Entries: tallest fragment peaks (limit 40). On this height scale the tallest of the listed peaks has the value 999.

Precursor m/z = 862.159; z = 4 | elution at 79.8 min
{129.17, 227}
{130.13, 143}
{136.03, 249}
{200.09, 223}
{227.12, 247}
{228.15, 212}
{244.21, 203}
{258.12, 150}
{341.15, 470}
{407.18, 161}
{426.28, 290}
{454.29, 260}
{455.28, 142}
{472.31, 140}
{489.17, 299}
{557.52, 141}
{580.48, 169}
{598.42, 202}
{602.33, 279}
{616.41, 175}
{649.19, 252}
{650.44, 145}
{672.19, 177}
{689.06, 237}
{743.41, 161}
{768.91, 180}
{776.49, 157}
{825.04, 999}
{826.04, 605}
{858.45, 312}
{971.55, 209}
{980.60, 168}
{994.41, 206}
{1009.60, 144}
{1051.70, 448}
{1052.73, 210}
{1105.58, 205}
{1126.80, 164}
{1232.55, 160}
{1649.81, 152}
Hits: {"SHC(triox)IAEVEKDAIPENLPPLTADFAEDKDVCK": "35%"}
Measured neutral mass: 3444.607 Da
Peaks accounted for:
y1-18: 129.17
y8^2: 454.29
b4: 489.17
b11^2: 616.41
b6: 689.06
y14^2: 776.49
y15^2: 825.04
y19^2: 1051.70

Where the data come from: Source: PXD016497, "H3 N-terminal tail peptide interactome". Sample: Xenopus laevis. Experimental condition: material: egg extract; extract: biotinylated H3.3 N-terminal tail peptide pull-down, streptavidin beads. Enzyme used for proteolysis: trypsin. Acquisition: HCD on Orbitrap Fusion. Fragments were measured at unit resolution, so match them within 0.5 m/z.